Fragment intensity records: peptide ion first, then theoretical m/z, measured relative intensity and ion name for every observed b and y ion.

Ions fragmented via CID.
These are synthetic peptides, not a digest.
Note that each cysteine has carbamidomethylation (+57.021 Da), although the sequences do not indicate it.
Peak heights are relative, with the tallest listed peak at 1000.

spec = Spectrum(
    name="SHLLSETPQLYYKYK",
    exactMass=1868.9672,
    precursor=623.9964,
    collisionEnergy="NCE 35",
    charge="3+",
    peaks={225.098: (162, "b2"), 226.137: (46, "b4(2+)"), 301.171: (3, "y4(2+)"), 310.176: (27, "y2"), 334.174: (2, "b6(2+)"), 338.182: (165, "b3"), 382.703: (18, "y5(2+)"), 433.224: (15, "b8(2+)"), 438.271: (14, "y3"), 439.245: (19, "y6(2+)"), 451.266: (58, "b4"), 497.254: (33, "b9(2+)"), 503.274: (9, "y7(2+)"), 538.298: (23, "b5"), 551.800: (198, "y8(2+)"), 553.796: (41, "b10(2+)"), 601.334: (90, "y4"), 602.324: (229, "y9(2+)"), 635.327: (10, "b11(2+)"), 667.341: (97, "b6"), 710.361: (237, "y11(2+)"), 716.859: (11, "b12(2+)"), 764.398: (145, "y5"), 766.903: (580, "y12(2+)"), 768.389: (262, "b7"), 780.906: (6, "b13(2+)"), 823.445: (1000, "y13(2+)"), 862.438: (37, "b14(2+)"), 865.441: (8, "b8"), 877.482: (95, "y6"), 993.500: (41, "b9"), 1005.540: (18, "y7"), 1102.593: (63, "y8"), 1106.584: (18, "b10"), 1203.641: (9, "y9"), 1269.647: (4, "b11"), 1332.683: (2, "y10"), 1419.715: (2, "y11"), 1432.711: (3, "b12"), 1560.806: (1, "b13")}
)

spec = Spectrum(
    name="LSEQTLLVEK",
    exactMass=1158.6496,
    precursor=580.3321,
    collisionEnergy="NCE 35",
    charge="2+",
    peaks={201.123: (187, "b2"), 276.155: (396, "y2"), 330.166: (62, "b3"), 375.224: (685, "y3"), 415.753: (24, "y7(2+)"), 458.225: (227, "b4"), 480.274: (479, "y8(2+)"), 488.308: (883, "y4"), 523.790: (173, "y9(2+)"), 559.272: (181, "b5"), 601.392: (481, "y5"), 672.356: (304, "b6"), 702.440: (765, "y6"), 785.440: (241, "b7"), 830.498: (788, "y7"), 884.509: (306, "b8"), 959.541: (1000, "y8"), 1013.551: (189, "b9"), 1046.573: (472, "y9")}
)

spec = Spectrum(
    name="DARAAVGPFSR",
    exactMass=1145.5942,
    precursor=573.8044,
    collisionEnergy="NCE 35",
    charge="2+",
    peaks={175.119: (6, "y1"), 187.071: (2, "b2"), 243.127: (2, "b5(2+)"), 262.151: (3, "y2"), 282.150: (2, "y5(2+)"), 321.172: (1, "b7(2+)"), 343.172: (13, "b3"), 402.722: (1, "y8(2+)"), 409.219: (2, "y3"), 414.210: (6, "b4"), 443.233: (4, "b9(2+)"), 480.772: (24, "y9(2+)"), 485.247: (8, "b5"), 506.272: (12, "y4"), 516.291: (1000, "y10(2+)"), 563.294: (38, "y5"), 584.315: (11, "b6"), 641.337: (17, "b7"), 662.362: (22, "y6"), 733.399: (24, "y7"), 738.389: (4, "b8"), 804.436: (50, "y8"), 885.458: (20, "b9"), 972.490: (10, "b10"), 1031.574: (1, "y10")}
)

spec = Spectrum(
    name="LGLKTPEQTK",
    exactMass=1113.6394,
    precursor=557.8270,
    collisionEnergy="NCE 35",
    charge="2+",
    peaks={171.113: (10, "b2"), 248.160: (66, "y2"), 257.173: (4, "b5(2+)"), 284.197: (40, "b3"), 301.661: (5, "y5(2+)"), 305.700: (2, "b6(2+)"), 352.185: (2, "y6(2+)"), 370.221: (7, "b7(2+)"), 376.219: (77, "y3"), 412.292: (134, "b4"), 416.232: (148, "y7(2+)"), 434.250: (13, "b8(2+)"), 472.774: (120, "y8(2+)"), 501.285: (364, "y9(2+)"), 505.262: (43, "y4"), 513.340: (346, "b5"), 602.314: (791, "y5"), 610.392: (7, "b6"), 703.362: (1000, "y6"), 739.435: (105, "b7"), 831.457: (277, "y7"), 867.493: (99, "b8"), 944.541: (29, "y8"), 968.541: (98, "b9"), 1001.563: (23, "y9")}
)

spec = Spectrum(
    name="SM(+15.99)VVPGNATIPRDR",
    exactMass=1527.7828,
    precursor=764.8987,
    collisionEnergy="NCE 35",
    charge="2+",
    peaks={235.075: (69, "b2"), 290.146: (19, "y2"), 334.143: (181, "b3"), 433.212: (150, "b4"), 530.264: (18, "b5"), 543.300: (319, "y4"), 548.797: (1000, "y10(2+)"), 587.286: (162, "b6"), 598.331: (314, "y11(2+)"), 620.329: (135, "b12(2+)"), 656.384: (105, "y5"), 677.843: (125, "b13(2+)"), 701.329: (503, "b7"), 721.383: (383, "y13(2+)"), 757.432: (262, "y6"), 772.366: (49, "b8"), 828.469: (45, "y7"), 873.413: (23, "b9"), 942.512: (57, "y8"), 986.498: (310, "b10"), 999.533: (40, "y9"), 1083.550: (38, "b11"), 1096.586: (474, "y10"), 1195.654: (26, "y11"), 1239.651: (121, "b12"), 1294.723: (55, "y12"), 1354.678: (810, "b13")}
)

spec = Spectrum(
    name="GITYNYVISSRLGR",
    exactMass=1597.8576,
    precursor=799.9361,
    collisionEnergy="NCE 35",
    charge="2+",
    peaks={232.140: (19, "y2"), 272.160: (75, "b3"), 345.224: (139, "y3"), 394.741: (9, "y7(2+)"), 435.224: (20, "b4"), 444.275: (60, "y8(2+)"), 501.326: (69, "y4"), 525.806: (185, "y9(2+)"), 582.828: (156, "y10(2+)"), 588.358: (114, "y5"), 627.828: (17, "b11(2+)"), 664.359: (381, "y11(2+)"), 675.390: (313, "y6"), 684.370: (38, "b12(2+)"), 712.330: (121, "b6"), 714.883: (627, "y12(2+)"), 771.425: (1000, "y13(2+)"), 788.474: (307, "y7"), 811.398: (61, "b7"), 887.542: (223, "y8"), 924.483: (44, "b8"), 1011.515: (25, "b9"), 1050.605: (147, "y9"), 1098.547: (7, "b10"), 1164.648: (138, "y10"), 1254.648: (210, "b11"), 1327.712: (37, "y11"), 1367.732: (69, "b12"), 1424.753: (321, "b13"), 1428.759: (17, "y12")}
)

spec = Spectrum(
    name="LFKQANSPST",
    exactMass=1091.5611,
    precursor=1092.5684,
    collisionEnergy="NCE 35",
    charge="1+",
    peaks={304.150: (4, "y3"), 389.255: (20, "b3"), 391.182: (26, "y4"), 505.225: (14, "y5"), 517.313: (245, "b4"), 576.262: (26, "y6"), 588.350: (170, "b5"), 702.393: (291, "b6"), 704.321: (204, "y7"), 789.425: (1000, "b7"), 832.416: (418, "y8"), 886.478: (55, "b8"), 973.510: (531, "b9"), 979.484: (43, "y9")}
)

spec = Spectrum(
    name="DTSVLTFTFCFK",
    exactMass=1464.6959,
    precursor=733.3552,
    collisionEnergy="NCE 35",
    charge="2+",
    peaks={217.082: (9, "b2"), 294.181: (106, "y2"), 304.114: (23, "b3"), 403.182: (139, "b4"), 425.202: (8, "y6(2+)"), 454.212: (133, "y3"), 475.726: (6, "y7(2+)"), 516.266: (281, "b5"), 532.268: (47, "y8(2+)"), 581.802: (87, "y9(2+)"), 601.280: (278, "y4"), 617.314: (269, "b6"), 625.318: (183, "y10(2+)"), 675.842: (31, "y11(2+)"), 702.328: (456, "y5"), 764.383: (73, "b7"), 849.396: (654, "y6"), 865.430: (117, "b8"), 950.444: (1000, "y7"), 1012.499: (53, "b9"), 1063.528: (952, "y8"), 1162.597: (69, "y9"), 1172.529: (139, "b10"), 1249.629: (51, "y10"), 1319.598: (281, "b11")}
)

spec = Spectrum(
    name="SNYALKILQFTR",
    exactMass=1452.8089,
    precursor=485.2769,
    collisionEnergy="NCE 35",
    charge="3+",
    peaks={175.119: (6, "y1"), 202.082: (169, "b2"), 212.121: (8, "y3(2+)"), 276.150: (29, "y4(2+)"), 276.167: (29, "y2"), 332.692: (34, "y5(2+)"), 339.184: (2, "b6(2+)"), 365.146: (94, "b3"), 389.235: (13, "y6(2+)"), 395.727: (9, "b7(2+)"), 423.235: (121, "y3"), 436.183: (36, "b4"), 452.269: (25, "b8(2+)"), 453.282: (63, "y7(2+)"), 509.824: (284, "y8(2+)"), 516.298: (13, "b9(2+)"), 545.343: (340, "y9(2+)"), 549.267: (16, "b5"), 551.294: (158, "y4"), 589.832: (5, "b10(2+)"), 626.874: (1000, "y10(2+)"), 664.378: (16, "y5"), 677.362: (48, "b6"), 683.896: (14, "y11(2+)"), 777.462: (6, "y6"), 790.446: (19, "b7"), 903.530: (13, "b8"), 905.557: (1, "y7"), 1031.588: (2, "b9")}
)

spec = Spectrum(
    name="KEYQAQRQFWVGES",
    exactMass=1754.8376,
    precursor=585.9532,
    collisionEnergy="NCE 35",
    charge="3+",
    peaks={211.108: (4, "b3(2+)"), 235.092: (9, "y2"), 258.145: (4, "b2"), 275.137: (9, "b4(2+)"), 292.114: (37, "y3"), 391.182: (58, "y4"), 421.208: (2, "b3"), 452.735: (24, "b7(2+)"), 504.749: (5, "y8(2+)"), 516.765: (31, "b8(2+)"), 549.267: (12, "b4"), 577.262: (49, "y5"), 590.299: (20, "b9(2+)"), 604.296: (4, "y10(2+)"), 620.304: (4, "b5"), 668.326: (6, "y11(2+)"), 683.339: (211, "b10(2+)"), 724.330: (28, "y6"), 732.873: (1000, "b11(2+)"), 748.362: (4, "b6"), 749.857: (3, "y12(2+)"), 761.383: (278, "b12(2+)"), 814.379: (17, "y13(2+)"), 825.905: (479, "b13(2+)"), 852.389: (3, "y7"), 904.464: (3, "b7"), 1008.490: (2, "y8"), 1032.522: (1, "b8"), 1136.548: (1, "y9"), 1179.591: (1, "b9"), 1207.585: (1, "y10"), 1335.644: (1, "y11"), 1365.670: (1, "b10"), 1464.738: (1, "b11"), 1521.760: (1, "b12")}
)